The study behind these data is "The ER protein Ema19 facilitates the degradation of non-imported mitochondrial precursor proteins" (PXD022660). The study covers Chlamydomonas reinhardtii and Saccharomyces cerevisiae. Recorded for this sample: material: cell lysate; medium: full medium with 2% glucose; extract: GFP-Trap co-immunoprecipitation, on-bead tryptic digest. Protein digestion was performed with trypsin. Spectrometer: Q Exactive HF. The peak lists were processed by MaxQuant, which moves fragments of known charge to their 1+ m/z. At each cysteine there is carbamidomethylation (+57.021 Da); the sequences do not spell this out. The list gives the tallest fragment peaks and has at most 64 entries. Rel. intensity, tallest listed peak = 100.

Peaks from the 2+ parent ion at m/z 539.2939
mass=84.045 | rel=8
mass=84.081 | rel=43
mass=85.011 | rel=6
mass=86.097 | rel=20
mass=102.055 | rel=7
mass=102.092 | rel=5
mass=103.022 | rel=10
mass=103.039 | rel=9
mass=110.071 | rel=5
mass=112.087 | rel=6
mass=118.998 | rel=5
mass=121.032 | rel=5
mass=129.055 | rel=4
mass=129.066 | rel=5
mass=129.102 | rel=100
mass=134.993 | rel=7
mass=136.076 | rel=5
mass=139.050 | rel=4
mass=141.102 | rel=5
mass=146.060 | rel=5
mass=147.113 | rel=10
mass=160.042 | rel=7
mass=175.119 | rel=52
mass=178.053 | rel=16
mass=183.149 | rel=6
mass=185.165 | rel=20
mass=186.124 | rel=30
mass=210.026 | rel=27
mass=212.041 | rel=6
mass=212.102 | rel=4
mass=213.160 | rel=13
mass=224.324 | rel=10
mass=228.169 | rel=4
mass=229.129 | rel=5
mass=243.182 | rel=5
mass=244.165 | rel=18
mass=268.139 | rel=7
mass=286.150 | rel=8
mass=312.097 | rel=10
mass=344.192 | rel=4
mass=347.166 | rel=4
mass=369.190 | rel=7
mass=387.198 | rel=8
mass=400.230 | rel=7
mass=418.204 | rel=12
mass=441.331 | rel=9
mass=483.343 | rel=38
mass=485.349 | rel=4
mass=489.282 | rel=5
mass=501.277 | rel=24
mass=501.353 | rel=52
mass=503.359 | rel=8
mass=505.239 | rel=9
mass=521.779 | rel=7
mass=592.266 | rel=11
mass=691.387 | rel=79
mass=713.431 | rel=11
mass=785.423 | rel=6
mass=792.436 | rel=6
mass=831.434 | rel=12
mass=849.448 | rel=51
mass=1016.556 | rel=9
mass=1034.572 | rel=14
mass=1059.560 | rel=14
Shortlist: {"(+43.01)-GKGTPSFGKR": 0.80, "something else": 0.20}
Neutral mass: 1076.573 Da
Interpreted peaks: immonium K-NH3 at 84.081, immonium R-NH3 at 112.087, y1 at 175.119, b2-NH3 at 212.102, b2 at 229.129, b3-H2O at 268.139, b3 at 286.150, b4-H2O at 369.190, b4 at 387.198, y9^2+ at 489.282, y6 at 691.387, y7 at 792.436, y8 at 849.448